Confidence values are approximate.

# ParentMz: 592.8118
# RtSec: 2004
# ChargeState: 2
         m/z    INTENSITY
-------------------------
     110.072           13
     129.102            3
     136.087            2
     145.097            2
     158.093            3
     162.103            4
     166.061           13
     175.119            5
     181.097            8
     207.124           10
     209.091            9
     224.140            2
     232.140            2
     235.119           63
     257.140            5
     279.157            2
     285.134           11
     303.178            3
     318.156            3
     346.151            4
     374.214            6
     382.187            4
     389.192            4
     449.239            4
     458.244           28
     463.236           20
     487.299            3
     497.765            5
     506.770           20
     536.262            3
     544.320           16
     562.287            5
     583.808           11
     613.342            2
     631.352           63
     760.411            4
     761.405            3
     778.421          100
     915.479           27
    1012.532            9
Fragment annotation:
- y1, 175.12
- y2, 232.14
- y3, 303.18
- y4, 374.21
- y5, 487.30
- y6, 544.32
- y7, 631.35
- y8, 778.42
- y9, 915.48
- y9^2, 458.24
- y10, 1012.53
- y10^2, 506.77
- y1-NH3, 158.09
- y7-H2O, 613.34
- y8-H2O, 760.41
- y9-H2O^2, 449.24
- y10-H2O^2, 497.77
- b4-H2O, 389.19
- b5-H2O, 536.26
- a2, 145.10
- p-H2O^2, 583.81
- PH-CO internal, 207.12
- PH internal, 235.12
- HF-CO internal, 257.14
- HF internal, 285.13
- PHF internal, 382.19
- immonium H, 110.07
First choice: ATPHFSGLAAGR
Estimated probability: 99%
Mods: none; Monoisotopic mass: 1183.6098 Da; Error: -0.6 ppm; Share of listed intensity explained: 84%; Bonds covered: 10 of 11; Protein match: Elongation factor Tu, mitochondrial (TUFM, P49411); Protein positions: 12-23; Organism: Homo sapiens; Observed mass: 1183.609 Da

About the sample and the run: The sample was obtained from Homo sapiens. Peptides were produced with trypsin as the protease. The data were collected using HCD fragmentation.